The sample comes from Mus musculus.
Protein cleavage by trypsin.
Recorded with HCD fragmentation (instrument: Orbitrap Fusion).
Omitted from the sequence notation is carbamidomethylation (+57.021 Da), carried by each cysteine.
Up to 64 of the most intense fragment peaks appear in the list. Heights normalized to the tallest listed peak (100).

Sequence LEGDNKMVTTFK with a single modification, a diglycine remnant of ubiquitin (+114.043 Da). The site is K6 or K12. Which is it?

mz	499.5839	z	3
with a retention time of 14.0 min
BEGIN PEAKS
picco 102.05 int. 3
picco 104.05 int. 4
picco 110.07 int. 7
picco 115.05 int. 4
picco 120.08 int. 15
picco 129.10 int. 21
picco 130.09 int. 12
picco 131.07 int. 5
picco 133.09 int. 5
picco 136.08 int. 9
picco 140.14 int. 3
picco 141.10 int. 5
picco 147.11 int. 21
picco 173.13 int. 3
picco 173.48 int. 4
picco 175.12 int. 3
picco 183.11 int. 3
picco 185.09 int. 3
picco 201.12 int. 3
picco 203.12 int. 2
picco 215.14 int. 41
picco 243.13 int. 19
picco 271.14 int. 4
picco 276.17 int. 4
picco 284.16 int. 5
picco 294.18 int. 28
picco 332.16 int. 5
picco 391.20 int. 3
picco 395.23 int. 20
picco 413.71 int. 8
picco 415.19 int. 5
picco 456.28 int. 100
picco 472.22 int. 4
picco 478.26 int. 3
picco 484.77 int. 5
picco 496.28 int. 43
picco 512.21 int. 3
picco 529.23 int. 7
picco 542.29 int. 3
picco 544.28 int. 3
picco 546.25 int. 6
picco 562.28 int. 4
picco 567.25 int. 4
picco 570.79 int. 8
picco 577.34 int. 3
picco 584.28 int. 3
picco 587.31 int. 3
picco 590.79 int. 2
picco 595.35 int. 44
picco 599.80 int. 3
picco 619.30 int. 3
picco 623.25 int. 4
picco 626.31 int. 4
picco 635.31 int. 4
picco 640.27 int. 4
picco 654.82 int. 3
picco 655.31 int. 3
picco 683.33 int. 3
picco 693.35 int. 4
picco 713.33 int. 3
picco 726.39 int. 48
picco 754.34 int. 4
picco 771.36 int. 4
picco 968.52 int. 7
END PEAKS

The answer is K6, corresponding to LEGDNK(gg)MVTTFK. K6 fits y4 at 496.28, y5 at 595.35 and y6 at 726.39; the alternative, K12, fails to.

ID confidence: 99%
Identified fragments: 147.11 is y1; 294.18 is y2; 395.23 is y3; 496.28 is y4; 595.35 is y5; 726.39 is y6; 968.52 is y7; 484.77 is y7++; 243.13 is b2; 529.23 is b5; 771.36 is b6; 129.10 is y1-H2O; 130.09 is y1-NH3; 276.17 is y2-H2O; 478.26 is y4-H2O; 577.34 is y5-H2O; 590.79 is y9-NH3++; 619.30 is y10-NH3++; 683.33 is y11-H2O++; 754.34 is b6-NH3; 215.14 is a2; 173.13 is internal VT-CO; 183.11 is internal VT-H2O; 201.12 is internal VT; 332.16 is internal MVT; 472.22 is internal DNK(gg); 102.05 is immonium E; 104.05 is immonium M; 120.08 is immonium F